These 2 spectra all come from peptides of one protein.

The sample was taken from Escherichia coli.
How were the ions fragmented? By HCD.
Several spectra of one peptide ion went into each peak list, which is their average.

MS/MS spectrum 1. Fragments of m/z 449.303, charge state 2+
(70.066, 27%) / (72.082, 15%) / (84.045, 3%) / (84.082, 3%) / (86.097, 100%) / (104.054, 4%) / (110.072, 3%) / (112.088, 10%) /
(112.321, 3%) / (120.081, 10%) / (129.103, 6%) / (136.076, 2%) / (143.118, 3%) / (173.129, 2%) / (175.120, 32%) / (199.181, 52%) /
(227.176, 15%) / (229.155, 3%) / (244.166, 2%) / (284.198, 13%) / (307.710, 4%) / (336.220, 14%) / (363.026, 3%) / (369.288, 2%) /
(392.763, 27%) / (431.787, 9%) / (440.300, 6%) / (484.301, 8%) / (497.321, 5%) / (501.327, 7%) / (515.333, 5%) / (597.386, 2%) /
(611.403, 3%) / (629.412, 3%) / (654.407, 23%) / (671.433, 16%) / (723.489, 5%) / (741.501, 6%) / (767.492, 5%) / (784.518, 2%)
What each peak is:
y1	175.120
y4	501.327
y5++	307.710
y6	671.433
y6++	336.220
y7	784.518
y7++	392.763
b2	227.176
b3	284.198
b7	723.489
y4-NH3	484.301
y5-NH3	597.386
y6-NH3	654.407
y7-NH3	767.492
a2	199.181
precursor-H2O++	440.300
L/I immonium	86.097
R-NH3 immonium	112.088
Best candidate: LLGLGLRR [near certain, 99%]

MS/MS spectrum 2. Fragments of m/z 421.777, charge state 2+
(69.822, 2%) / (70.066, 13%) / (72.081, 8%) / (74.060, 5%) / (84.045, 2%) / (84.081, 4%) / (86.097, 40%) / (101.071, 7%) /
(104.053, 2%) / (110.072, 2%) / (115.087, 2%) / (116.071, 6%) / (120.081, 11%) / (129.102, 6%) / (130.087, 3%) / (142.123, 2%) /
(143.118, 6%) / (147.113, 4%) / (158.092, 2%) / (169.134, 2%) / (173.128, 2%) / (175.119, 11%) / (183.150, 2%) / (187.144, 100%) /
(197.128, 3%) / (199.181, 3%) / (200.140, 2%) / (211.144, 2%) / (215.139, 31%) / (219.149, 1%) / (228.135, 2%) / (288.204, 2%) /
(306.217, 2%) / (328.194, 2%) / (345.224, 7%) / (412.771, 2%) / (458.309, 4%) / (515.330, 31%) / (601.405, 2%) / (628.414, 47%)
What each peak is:
y1	175.119
y2	288.204
y3	345.224
y4	458.309
y5	515.330
y6	628.414
b2	215.139
y1-NH3	158.092
y3-NH3	328.194
b2-H2O	197.128
a1	74.060
a2	187.144
precursor-H2O++	412.771
int(GLG)	228.135
L/I immonium	86.097
Best candidate: TLLGLGLR [near certain, 99%]

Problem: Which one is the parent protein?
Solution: Large ribosomal subunit protein uL30 (rpmD, P0AG51).

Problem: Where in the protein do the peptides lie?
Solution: TLLGLGLR (23-30), LLGLGLRR (24-31).

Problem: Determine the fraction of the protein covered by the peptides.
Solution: 9 of the 59 residues, or 15%.